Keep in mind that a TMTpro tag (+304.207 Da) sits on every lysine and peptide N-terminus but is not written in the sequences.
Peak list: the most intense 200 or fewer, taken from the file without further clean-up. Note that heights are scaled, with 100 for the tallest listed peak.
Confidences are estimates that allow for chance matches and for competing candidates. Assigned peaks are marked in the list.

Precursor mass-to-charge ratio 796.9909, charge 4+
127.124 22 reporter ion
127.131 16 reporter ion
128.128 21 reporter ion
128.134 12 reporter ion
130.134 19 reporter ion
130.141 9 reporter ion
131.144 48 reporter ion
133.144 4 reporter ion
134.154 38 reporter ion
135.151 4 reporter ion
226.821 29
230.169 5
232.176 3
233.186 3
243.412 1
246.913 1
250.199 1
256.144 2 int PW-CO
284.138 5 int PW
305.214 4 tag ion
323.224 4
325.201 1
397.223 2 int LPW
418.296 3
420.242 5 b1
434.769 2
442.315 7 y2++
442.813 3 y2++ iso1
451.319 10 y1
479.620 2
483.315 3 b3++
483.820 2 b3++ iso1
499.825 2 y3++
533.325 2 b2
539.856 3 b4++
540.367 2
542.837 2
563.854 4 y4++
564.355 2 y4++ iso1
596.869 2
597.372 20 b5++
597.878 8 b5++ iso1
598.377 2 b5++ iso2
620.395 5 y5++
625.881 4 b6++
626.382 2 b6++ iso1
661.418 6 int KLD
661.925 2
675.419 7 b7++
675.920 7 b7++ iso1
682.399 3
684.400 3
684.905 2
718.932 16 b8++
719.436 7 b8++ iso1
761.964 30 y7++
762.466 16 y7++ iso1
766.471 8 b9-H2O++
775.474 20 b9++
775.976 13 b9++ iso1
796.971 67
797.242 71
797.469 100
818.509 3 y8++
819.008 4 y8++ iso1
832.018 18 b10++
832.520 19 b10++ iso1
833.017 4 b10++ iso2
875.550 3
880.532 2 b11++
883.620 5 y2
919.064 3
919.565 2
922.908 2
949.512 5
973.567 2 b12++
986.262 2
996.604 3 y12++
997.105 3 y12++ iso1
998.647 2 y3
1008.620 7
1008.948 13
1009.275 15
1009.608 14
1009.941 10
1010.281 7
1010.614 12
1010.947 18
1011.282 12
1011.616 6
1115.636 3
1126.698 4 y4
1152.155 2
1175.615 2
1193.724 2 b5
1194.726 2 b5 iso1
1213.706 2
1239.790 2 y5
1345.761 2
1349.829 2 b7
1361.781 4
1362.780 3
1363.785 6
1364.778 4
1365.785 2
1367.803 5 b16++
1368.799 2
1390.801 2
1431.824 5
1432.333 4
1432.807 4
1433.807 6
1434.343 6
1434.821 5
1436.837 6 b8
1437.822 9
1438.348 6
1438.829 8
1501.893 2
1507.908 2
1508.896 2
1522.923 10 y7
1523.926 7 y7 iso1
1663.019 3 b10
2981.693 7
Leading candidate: DLKLDGVSLLPWLQDKK
How sure: almost certain, 99%
Also possible: -
Mods: only the fixed ones; Formula: C123[13C]28H250N26[15N]8O38; Matched intensity: 49%; Neutral mass: 3183.934 Da

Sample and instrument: Proteolytic enzyme: trypsin. Mass spectrometer used: Orbitrap Fusion Lumos.